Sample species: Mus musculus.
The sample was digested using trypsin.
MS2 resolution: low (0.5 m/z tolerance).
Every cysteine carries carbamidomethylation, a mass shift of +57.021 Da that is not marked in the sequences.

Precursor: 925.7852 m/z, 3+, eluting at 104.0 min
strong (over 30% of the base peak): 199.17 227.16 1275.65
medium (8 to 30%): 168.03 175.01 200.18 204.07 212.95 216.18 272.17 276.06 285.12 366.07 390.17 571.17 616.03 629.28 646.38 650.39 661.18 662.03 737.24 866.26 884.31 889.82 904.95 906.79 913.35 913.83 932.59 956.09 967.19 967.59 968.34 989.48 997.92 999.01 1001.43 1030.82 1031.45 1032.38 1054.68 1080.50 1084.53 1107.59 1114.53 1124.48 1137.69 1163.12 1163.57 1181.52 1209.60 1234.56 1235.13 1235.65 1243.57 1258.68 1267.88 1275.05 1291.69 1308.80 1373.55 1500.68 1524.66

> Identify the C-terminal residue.
Arginine (R)

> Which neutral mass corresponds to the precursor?
That works out to 2774.334 Da: (m/z − 1.00728) × 3.

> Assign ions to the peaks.
175.01: y1 +R
272.17: y2 +P
650.39: y5 +NTY
737.24: y6 +S
884.31: y7 +M[Oxidation]
1031.45: y8 +F
1258.68: y10 +NI
1500.68: y12 +KN
1001.43: y17(2+)
1080.50: y19(2+) +TG
1137.69: y20(2+) +N
1275.05: y22(2+) +CD
227.16: b2 +II
1275.65: b12
629.28: b12-H2O(2+)
1054.68: b19-H2O(2+)
1243.57: b22-H2O(2+)
199.17: a2
1032.38: y8 13C

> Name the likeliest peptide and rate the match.
IICDNTGITTVSKNNIFM[Oxidation]SNTYPR
Match probability: 0.99
Next best: none found

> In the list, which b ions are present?
b2 and b12.

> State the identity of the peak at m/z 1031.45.
Peak at m/z 1031.45, assigned y8: the last 8 residues (FMSNTYPR), charge 1+.